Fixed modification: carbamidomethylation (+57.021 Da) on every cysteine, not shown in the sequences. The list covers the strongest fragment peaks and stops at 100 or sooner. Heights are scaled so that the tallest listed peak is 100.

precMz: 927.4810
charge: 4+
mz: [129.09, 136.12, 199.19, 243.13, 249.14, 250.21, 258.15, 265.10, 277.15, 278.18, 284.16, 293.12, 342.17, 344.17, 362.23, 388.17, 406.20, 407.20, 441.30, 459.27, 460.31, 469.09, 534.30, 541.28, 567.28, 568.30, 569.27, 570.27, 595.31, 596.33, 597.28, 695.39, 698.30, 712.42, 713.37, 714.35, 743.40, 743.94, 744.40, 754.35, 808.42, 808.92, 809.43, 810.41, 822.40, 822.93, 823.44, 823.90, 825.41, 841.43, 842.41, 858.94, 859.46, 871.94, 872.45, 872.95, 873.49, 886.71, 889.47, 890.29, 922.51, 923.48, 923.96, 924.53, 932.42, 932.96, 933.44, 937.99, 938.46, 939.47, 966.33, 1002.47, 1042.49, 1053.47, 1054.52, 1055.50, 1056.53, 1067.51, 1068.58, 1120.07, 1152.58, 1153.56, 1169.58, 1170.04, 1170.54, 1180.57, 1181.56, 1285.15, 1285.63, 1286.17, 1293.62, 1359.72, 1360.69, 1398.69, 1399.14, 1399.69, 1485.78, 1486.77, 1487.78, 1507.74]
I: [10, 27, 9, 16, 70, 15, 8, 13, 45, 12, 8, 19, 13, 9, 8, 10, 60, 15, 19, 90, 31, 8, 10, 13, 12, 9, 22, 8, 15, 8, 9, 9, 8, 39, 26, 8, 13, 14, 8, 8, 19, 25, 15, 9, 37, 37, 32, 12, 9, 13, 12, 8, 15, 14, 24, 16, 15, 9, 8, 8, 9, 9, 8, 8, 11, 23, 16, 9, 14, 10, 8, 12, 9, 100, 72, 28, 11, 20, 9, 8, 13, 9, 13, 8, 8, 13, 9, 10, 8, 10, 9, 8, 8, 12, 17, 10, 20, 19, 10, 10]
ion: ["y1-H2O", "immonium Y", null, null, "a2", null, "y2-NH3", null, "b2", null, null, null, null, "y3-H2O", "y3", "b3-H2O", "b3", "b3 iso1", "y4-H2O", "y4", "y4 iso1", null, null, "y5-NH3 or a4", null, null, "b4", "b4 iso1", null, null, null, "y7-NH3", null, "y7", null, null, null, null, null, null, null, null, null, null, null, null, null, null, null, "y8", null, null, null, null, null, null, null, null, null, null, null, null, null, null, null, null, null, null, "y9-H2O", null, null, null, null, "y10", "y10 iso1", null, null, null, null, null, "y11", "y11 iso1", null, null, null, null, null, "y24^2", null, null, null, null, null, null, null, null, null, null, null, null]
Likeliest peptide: YIEYIETPEGPGLLLRPVTEFHVPDEPGVPSQK (fairly high, 90%)
PTMs: none
Formula: C171H260N40O52
Calculated mass: 3705.8930 Da
Bond coverage: 10 of 32
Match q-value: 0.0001
Taxon: Trichodesmium erythraeum
Measured neutral mass: 3705.895 Da
Order taken from the database: Y1-I2, I5-E9, G10-H22, P24-D25, P27-V29, S31-K33

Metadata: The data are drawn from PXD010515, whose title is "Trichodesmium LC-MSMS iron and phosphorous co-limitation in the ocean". The sample is from Trichodesmium erythraeum IMS101. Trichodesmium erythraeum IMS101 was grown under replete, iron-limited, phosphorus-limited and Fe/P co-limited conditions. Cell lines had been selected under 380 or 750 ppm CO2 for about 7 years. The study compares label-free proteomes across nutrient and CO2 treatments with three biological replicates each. The sample: strain: IMS101. The enzyme used for digestion was trypsin. MS/MS acquired on Orbitrap Fusion. The fragment scans are low resolution (about ±0.5 m/z).